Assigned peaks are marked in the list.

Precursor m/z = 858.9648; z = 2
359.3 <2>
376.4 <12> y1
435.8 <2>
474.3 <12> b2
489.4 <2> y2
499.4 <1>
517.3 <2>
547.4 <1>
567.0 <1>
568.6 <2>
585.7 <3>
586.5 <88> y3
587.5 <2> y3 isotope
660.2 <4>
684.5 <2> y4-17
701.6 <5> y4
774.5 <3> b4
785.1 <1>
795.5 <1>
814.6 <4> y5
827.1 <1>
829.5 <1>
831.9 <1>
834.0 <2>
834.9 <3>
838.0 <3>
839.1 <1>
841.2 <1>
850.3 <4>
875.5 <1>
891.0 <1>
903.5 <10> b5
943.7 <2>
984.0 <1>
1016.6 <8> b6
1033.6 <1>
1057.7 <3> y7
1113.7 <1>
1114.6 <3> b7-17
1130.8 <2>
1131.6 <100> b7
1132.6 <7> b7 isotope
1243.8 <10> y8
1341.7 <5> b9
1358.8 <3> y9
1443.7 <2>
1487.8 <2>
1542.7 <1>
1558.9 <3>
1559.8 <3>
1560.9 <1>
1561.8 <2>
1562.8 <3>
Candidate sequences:
* [+229.1629]-EDWNEIDPIK[+229.1629], probability 99%
Modifications: a TMT 6/10/11-plex tag on the N-terminus and a TMT 6/10/11-plex tag on K10
Elemental formula: C72[13C]8H123N15[15N]2O24
Mass error: +0.8 ppm
Explained intensity: 81%
Cleavages seen: 9 of 9
Residues the ladder does not order: none

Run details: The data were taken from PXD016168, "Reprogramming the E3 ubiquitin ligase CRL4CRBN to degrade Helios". Sample from Homo sapiens. Proteolysis was carried out with trypsin. Measured on Orbitrap Fusion Lumos (CID). Fragment masses are of low resolution, good to about 0.5 m/z.